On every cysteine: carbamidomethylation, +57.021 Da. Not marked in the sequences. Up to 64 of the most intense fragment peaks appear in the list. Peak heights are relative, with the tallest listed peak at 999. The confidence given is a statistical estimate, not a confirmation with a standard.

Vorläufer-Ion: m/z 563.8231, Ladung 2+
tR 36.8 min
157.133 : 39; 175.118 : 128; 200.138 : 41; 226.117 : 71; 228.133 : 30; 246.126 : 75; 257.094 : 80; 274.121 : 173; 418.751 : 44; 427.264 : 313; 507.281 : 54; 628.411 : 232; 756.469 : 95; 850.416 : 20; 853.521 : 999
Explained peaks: y1 = 175.118, internal PQ = 226.117, a2 = 246.126, b2 = 274.121, y8-NH3^2 = 418.751, y8^2 = 427.264, y9^2 = 507.281, y6 = 628.411, y7 = 756.469, y8 = 853.521
Candidate sequences:
#1 ICPQGAILVR	high, 99%
Calculated mass: 1125.6328 Da | Backbone bonds with an ion: 5 of 9 | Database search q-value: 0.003 | Precursor neutral mass: 1125.632 Da

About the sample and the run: Proteins were cut into peptides with trypsin. Data acquired on Q Exactive.